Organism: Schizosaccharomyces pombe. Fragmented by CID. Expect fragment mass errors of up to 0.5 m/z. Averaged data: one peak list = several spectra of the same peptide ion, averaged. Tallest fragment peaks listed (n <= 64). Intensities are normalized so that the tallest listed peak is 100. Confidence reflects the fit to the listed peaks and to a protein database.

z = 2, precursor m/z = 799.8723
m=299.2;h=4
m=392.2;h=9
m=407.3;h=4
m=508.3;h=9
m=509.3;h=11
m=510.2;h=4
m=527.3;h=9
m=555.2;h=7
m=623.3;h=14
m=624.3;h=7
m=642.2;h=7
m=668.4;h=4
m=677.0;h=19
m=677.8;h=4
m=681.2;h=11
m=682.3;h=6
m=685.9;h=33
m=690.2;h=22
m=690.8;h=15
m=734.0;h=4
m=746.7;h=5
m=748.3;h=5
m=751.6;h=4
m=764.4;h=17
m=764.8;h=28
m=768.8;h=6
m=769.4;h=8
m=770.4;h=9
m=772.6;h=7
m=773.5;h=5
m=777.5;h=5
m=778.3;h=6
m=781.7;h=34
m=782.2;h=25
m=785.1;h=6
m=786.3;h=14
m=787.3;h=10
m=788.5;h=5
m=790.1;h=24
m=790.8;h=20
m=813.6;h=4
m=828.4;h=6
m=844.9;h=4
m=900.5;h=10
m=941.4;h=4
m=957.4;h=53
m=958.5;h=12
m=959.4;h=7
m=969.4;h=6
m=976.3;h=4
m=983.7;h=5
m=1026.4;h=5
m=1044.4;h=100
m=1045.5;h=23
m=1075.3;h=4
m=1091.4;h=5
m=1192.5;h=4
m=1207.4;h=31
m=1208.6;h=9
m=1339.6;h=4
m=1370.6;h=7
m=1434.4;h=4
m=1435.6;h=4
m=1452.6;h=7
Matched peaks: 407.3: y3 +FLK, 508.3: y4 +T, 623.3: y5 +D, 786.3: y6 +Y, 900.5: y7 +N, 957.4: y8 +G, 1044.4: y9 +S, 1207.4: y10 +Y, 1370.6: y11 +Y, 685.9: y11^2+, 392.2: b3 +LDY, 555.2: b4 +Y, 642.2: b5 +S, 976.3: b8 +GNY, 1091.4: b9 +D, 1192.5: b10 +T, 1339.6: b11 +F, 1452.6: b12 +L, 769.4: y6-NH3, 1026.4: y9-H2O, 677.0: y11-H2O^2+, 681.2: b6-H2O, 527.3: a4, 790.8: precursor-H2O^2+, 682.3: b6-H2O isotope, 958.5: y8 isotope, 1045.5: y9 isotope, 1208.6: y10 isotope
Leading candidate: LDYYSGNYDTFLK
Probability: 0.99
Could also be: n/a
Monoisotopic mass: 1597.7300 Da
Explained intensity: 58%
Residues whose order the peaks leave open: L1-D2